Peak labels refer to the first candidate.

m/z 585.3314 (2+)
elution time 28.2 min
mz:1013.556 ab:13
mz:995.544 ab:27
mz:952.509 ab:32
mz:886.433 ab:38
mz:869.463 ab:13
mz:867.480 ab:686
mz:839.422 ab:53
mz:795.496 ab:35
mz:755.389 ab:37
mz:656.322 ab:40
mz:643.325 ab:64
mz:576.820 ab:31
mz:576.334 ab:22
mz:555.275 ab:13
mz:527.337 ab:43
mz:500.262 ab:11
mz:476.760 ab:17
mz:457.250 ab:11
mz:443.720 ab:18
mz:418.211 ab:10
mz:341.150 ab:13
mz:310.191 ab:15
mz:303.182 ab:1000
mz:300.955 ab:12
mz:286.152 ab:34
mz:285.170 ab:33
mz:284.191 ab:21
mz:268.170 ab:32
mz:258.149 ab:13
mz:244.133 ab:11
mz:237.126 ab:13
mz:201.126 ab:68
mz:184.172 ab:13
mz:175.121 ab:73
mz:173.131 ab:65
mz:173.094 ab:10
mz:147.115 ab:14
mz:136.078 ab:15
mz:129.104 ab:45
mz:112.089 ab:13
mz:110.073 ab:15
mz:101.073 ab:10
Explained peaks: y1 +R (175.121); y2 +Q (303.182); y3 +D (418.211); y5 +PQ (643.325); b2 +SL (201.126); b5 +IGR (527.337); b8 +PQD (867.480); b9 +Q (995.544); y2-18 (285.170); y2-17 (286.152); y7-17 (839.422); y8-17 (952.509); y8-17^2 (476.760); a2 (173.131); precursor-17^2 (576.820); internal PQD (341.150); Q immonium (101.073); R-17 immonium (112.089)
Interpretation: SLIGRPQDQR
Match confidence: high
Mods: none
Elemental formula: C48H84N18O16
Calculated monoisotopic mass: 1168.6313 Da
Bond coverage: 5 of 9
Protein: Large ribosomal subunit protein uL30 (rpmD, A0A1D2L5G8)
Residues: 12-21
Neutral mass: 1168.648 Da
Stretches of unproven order: S1-L2, I3-R5, P6-Q7
Likely also present: ATIMVTHDQR (2+, m/z 586.31): b2 (173.094); y4 (555.275); y5 (656.322); y6 (755.389); y7 (886.433)

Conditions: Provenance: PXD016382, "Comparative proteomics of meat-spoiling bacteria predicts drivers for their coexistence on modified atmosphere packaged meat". The sample: material: bacterial cells; medium: meat simulation medium; time: exponential growth phase. Protease: trypsin. Fragmentation: HCD; instrument: Q Exactive HF-X.